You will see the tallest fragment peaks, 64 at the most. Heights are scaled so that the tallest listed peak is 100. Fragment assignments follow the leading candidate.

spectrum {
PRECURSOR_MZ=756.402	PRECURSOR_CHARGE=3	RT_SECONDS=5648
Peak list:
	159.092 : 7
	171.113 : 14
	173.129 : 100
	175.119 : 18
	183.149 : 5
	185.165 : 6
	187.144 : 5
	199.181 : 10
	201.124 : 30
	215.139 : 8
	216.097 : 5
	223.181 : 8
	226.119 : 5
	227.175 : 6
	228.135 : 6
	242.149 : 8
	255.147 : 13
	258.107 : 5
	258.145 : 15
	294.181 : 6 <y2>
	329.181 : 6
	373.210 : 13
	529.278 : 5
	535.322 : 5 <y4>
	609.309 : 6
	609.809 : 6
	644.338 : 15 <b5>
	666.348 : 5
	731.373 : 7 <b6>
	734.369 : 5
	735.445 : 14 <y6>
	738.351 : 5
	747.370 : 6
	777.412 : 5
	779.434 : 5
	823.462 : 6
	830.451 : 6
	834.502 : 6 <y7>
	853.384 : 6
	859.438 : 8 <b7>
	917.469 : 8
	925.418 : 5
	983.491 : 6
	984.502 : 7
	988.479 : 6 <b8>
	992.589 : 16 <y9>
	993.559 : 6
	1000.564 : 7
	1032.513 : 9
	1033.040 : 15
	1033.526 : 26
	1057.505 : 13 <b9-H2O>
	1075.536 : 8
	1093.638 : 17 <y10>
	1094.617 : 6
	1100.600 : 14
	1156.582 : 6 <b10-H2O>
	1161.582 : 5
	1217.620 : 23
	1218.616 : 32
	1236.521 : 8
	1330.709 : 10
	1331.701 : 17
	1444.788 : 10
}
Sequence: KC[+57.0215]LELSQESVTGTVTVQLFK [near certain]
Monoisotopic mass: 2266.1879 Da

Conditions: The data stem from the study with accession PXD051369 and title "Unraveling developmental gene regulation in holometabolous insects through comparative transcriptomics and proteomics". Sample source (organism): Bombyx mori. The sample: material: whole animal; time: pupa, day 3 post-pupation; stage: pupa. Proteolytic enzyme: trypsin. Fragment spectra were generated by HCD and measured on Orbitrap Exploris 480.